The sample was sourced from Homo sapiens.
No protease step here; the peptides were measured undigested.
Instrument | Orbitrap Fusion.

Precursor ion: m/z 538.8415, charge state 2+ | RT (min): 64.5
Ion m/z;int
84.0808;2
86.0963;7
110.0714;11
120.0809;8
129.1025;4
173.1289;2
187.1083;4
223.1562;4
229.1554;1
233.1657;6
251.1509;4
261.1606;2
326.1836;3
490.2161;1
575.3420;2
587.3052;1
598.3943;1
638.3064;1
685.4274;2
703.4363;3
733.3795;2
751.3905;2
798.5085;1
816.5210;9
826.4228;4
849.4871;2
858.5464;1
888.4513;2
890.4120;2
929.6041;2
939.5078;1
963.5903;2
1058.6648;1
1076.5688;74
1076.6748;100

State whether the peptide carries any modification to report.
No, there is none to report.

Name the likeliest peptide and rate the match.
FILKKLDSI
Estimated probability: 99%

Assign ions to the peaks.
575.3420 [y5], 703.4363 [y6], 816.5210 [y7], 929.6041 [y8], 261.1606 [b2], 858.5464 [b7], 685.4274 [y6-H2O], 798.5085 [y7-H2O], 233.1657 [a2], 1076.6748 [precursor], 84.0808 [immonium K-NH3], 86.0963 [immonium L/I], 120.0809 [immonium F]
Probably co-isolated: HLWNSIHGL (2+), giving 251.1509 [b2], 326.1836 [y3], 638.3064 [b5], 751.3905 [b6], 826.4228 [y7], 888.4513 [b7], 939.5078 [y8]